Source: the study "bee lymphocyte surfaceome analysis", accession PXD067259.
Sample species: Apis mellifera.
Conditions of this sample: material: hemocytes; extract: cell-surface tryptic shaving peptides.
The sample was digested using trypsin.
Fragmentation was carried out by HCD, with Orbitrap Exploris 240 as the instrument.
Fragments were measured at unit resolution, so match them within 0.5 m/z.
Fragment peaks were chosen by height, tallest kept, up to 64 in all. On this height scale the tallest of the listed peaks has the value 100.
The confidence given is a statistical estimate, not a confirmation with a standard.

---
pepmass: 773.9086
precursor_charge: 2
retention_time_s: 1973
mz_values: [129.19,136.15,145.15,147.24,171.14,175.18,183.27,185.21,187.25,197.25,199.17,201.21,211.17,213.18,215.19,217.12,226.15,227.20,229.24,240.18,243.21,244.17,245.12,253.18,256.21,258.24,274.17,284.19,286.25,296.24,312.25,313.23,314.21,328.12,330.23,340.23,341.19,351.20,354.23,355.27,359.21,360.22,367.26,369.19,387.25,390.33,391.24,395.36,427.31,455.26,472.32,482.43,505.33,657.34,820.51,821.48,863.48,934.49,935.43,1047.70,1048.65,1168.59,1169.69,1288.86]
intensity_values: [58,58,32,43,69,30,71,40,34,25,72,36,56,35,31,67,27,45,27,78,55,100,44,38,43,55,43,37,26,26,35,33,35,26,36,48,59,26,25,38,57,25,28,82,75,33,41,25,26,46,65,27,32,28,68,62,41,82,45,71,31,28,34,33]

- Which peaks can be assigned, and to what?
  y1-H2O 129.19
y1 147.24
b2 171.14
y2-H2O 226.15
b3-H2O 240.18
y2 244.17
b3 258.24
b4-H2O 369.19
b4 387.25
y3 391.24
b5-H2O 482.43
y4 505.33
y7 863.48
y8 934.49
y8 isotope 935.43
y9 1047.70
y9 isotope 1048.65

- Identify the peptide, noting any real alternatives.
  LGSEILATEQNFPK
Assignment confidence: high, 99%